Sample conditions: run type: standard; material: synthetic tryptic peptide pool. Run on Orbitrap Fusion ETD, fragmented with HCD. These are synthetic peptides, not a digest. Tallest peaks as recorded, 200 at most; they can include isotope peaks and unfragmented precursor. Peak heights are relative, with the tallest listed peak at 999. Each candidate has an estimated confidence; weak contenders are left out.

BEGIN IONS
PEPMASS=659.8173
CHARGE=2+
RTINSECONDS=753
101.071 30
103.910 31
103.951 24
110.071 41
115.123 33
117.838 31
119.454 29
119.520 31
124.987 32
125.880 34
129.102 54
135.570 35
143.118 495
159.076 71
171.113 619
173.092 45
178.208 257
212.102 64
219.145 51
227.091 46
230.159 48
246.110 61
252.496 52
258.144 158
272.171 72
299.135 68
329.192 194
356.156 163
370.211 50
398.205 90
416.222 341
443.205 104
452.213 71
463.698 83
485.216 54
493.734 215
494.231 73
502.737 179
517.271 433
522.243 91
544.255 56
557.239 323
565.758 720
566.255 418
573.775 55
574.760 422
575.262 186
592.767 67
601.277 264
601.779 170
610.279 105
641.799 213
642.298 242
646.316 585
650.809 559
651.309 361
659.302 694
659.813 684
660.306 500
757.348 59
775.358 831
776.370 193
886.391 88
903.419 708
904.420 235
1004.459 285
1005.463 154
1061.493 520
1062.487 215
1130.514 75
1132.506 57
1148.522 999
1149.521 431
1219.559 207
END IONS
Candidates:
* VASGTQEETSGPR	0.99
Elemental formula: C52H87N17O23 | Theoretical neutral mass: 1317.6161 Da | Error: +3.0 ppm | Backbone bonds with an ion: 11 of 12 | Neutral mass: 1317.620 Da | Stretches of unproven order: P12-R13
Fragment ions: 272.17 (y2), 329.19 (y3), 517.27 (y5), 646.32 (y6), 775.36 (y7), 452.21 (y8^2), 1004.46 (y9), 502.74 (y9^2), 1061.49 (y10), 1148.52 (y11), 574.76 (y11^2), 1219.56 (y12), 610.28 (y12^2), 171.11 (b2), 258.14 (b3), 416.22 (b5), 903.42 (b9), 757.35 (y7-H2O), 443.21 (y8-H2O^2), 493.73 (y9-H2O^2), 522.24 (y10-H2O^2), 1130.51 (y11-H2O), 565.76 (y11-H2O^2), 601.28 (y12-H2O^2), 398.21 (b5-H2O), 886.39 (b9-NH3), 143.12 (a2), 650.81 (precursor-H2O^2), 659.81 (precursor^2), 159.08 (int(AS)), 246.11 (int(SGT)), 101.07 (Q immonium), 494.23 (y9-H2O^2 13C), 566.26 (y11-H2O^2 13C), 575.26 (y11^2 13C), 601.78 (y12-H2O^2 13C), 651.31 (precursor-H2O^2 13C), 660.31 (precursor^2 13C), 776.37 (y7 13C), 904.42 (b9 13C), 1005.46 (y9 13C), 1062.49 (y10 13C), 1149.52 (y11 13C)